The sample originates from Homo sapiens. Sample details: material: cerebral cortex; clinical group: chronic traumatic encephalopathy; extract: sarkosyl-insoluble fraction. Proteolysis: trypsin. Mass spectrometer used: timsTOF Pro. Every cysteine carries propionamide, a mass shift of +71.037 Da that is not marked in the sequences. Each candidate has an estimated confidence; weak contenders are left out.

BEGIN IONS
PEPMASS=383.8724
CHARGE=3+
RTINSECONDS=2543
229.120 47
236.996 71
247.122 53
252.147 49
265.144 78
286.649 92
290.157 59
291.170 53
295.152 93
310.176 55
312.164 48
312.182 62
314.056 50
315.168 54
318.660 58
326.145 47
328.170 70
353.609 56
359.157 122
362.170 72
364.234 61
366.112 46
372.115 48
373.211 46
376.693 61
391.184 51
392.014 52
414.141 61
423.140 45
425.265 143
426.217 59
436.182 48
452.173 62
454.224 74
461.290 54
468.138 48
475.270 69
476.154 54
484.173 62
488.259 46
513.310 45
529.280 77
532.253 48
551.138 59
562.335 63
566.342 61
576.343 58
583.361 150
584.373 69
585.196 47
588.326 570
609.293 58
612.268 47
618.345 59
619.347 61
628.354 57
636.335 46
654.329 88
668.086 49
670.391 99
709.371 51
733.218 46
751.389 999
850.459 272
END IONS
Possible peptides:
#1 LDAVYYLHR (secure)
Modifications: none; Formula: C54H80N14O14; Precursor mass error: -2.1 ppm; Matched intensity: 39%; Cleavages seen: 7 of 8; Source protein: Calcium/calmodulin-dependent protein kinase type 1D (CAMK1D, Q8IU85); Residues: 129-137; Organism: Homo sapiens; Measured neutral mass: 1148.595 Da; Specificity: one end was not made by the enzyme
Peaks accounted for: [(312.182, "y2 +HR"), (425.265, "y3 +L"), (588.326, "y4 +Y"), (751.389, "y5 +Y"), (850.459, "y6 +V"), (229.120, "b2 +LD"), (488.259, "b8(2+)"), (295.152, "y2-NH3")]